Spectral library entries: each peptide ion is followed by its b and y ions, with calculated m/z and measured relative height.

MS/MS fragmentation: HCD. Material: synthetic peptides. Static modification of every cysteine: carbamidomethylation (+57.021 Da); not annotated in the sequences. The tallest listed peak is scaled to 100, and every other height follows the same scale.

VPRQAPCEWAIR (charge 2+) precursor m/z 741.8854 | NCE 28
[
175.119 (97) <y1>
288.203 (10) <y2>
353.230 (44) <b3>
359.240 (5) <y3>
481.288 (13) <b4>
545.319 (100) <y4>
552.325 (29) <b5>
562.769 (18) <b9 2+>
598.287 (48) <b10 2+>
643.825 (92) <y10 2+>
654.830 (13) <b11 2+>
692.351 (40) <y11 2+>
809.409 (6) <b7>
931.445 (52) <y7>
938.451 (84) <b8>
1002.483 (34) <y8>
1124.531 (12) <b9>
1130.541 (50) <y9>
1195.568 (30) <b10>
1308.652 (59) <b11>
]

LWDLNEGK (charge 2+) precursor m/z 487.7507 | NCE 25
[
147.113 (1) <y1>
204.134 (4) <y2>
300.171 (27) <b2>
333.177 (2) <y3>
415.198 (6) <b3>
431.209 (5) <y7 2+>
447.220 (5) <y4>
528.282 (1) <b4>
560.304 (11) <y5>
642.325 (1) <b5>
675.331 (100) <y6>
771.367 (1) <b6>
828.389 (1) <b7>
861.410 (30) <y7>
]

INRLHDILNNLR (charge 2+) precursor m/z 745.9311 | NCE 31
[
175.119 (98) <y1>
384.235 (15) <b3>
488.290 (28) <b8 2+>
516.289 (51) <y4>
545.312 (13) <b9 2+>
602.333 (16) <b10 2+>
632.368 (12) <y10 2+>
689.389 (15) <y11 2+>
742.457 (95) <y6>
749.405 (100) <b6>
857.484 (24) <y7>
994.543 (18) <y8>
1107.627 (26) <y9>
1316.743 (22) <b11>
]

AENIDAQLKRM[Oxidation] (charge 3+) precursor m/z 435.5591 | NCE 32
[
166.053 (9) <y1>
201.087 (85) <b2>
225.628 (1) <y3 2+>
282.170 (3) <y4 2+>
315.130 (23) <b3>
322.154 (26) <y2>
346.200 (7) <y5 2+>
381.718 (69) <y6 2+>
428.214 (6) <b4>
439.232 (100) <y7 2+>
450.249 (34) <y3>
492.261 (3) <b9 2+>
495.774 (50) <y8 2+>
543.241 (3) <b5>
552.795 (73) <y9 2+>
563.333 (43) <y4>
617.316 (14) <y10 2+>
691.392 (26) <y5>
762.429 (40) <y6>
877.456 (79) <y7>
983.516 (1) <b9>
990.540 (4) <y8>
]

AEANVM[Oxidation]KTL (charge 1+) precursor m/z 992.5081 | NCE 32
[
201.087 (38) <b2>
272.124 (22) <b3>
361.245 (61) <y3>
386.167 (86) <b4>
485.235 (100) <b5>
508.280 (71) <y4>
632.271 (34) <b6>
760.366 (30) <b7>
792.428 (32) <y7>
861.413 (40) <b8>
]

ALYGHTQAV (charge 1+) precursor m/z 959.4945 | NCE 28
[
542.272 (81) <b5>
555.289 (26) <y5>
612.310 (27) <y6>
643.320 (93) <b6>
771.378 (61) <b7>
775.373 (39) <y7>
842.416 (100) <b8>
]

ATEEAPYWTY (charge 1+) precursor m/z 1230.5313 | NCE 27
[
173.092 (1) <b2>
182.081 (1) <y1>
283.129 (3) <y2>
302.135 (2) <b3>
431.177 (13) <b4>
469.208 (22) <y3>
502.214 (18) <b5>
599.267 (9) <b6>
632.271 (3) <y4>
729.324 (100) <y5>
762.330 (16) <b7>
800.361 (16) <y6>
948.410 (23) <b8>
1049.457 (12) <b9>
]

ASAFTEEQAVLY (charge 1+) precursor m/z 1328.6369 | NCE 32
[
159.076 (10) <b2>
230.114 (24) <b3>
377.182 (41) <b4>
394.234 (5) <y3>
478.230 (41) <b5>
593.329 (2) <y5>
607.272 (53) <b6>
736.315 (50) <b7>
864.373 (76) <b8>
935.411 (100) <b9>
1034.479 (13) <b10>
]

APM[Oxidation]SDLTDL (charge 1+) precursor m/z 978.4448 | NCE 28
[
169.097 (13) <b2>
316.133 (12) <b3>
403.165 (26) <b4>
518.192 (96) <b5>
631.276 (100) <b6>
732.323 (54) <b7>
847.350 (71) <b8>
907.408 (40) <y8>
]